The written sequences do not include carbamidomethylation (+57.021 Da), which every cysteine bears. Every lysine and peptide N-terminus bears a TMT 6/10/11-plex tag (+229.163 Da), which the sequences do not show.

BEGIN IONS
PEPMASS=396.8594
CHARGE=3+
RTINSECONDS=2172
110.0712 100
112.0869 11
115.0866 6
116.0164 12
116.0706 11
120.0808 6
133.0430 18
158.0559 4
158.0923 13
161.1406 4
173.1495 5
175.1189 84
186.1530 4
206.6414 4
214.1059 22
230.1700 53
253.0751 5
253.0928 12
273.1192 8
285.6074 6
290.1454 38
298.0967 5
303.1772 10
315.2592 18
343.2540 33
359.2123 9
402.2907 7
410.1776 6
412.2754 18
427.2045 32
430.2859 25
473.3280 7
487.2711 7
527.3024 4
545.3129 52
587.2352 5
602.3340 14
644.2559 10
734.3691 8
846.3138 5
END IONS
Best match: LSDGCHDR (prob. 0.99)
Precursor error: +0.6 ppm | Backbone bonds with an ion: 7 of 7 | Stretches of unproven order: none
Peak labels:
  110.0712 imm H
  112.0869 imm R-NH3
  133.0430 imm C(cam)
  158.0923 y1-NH3+
  175.1189 y1+
  214.1059 y3++
  230.1700 intact tag
  253.0928 internal-HD
  273.1192 y2-NH3+
  285.6074 y4-NH3++
  290.1454 y2+
  298.0967 internal-CH
  315.2592 a1+
  343.2540 b1+
  402.2907 a2+
  410.1776 y3-NH3+
  412.2754 b2-H2O+
  427.2045 y3+
  430.2859 b2+
  527.3024 b3-H2O+
  545.3129 b3+
  587.2352 y4+
  602.3340 b4+
  644.2559 y5+
  846.3138 y7+

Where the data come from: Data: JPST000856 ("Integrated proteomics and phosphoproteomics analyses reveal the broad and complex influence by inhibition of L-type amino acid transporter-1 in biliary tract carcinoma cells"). Organism of origin: Homo sapiens. Conditions of this sample: strain: KKU-055; material: biliary tract cancer cells; extract: whole proteome. Peptides were produced with trypsin as the protease. The instrument was Q Exactive.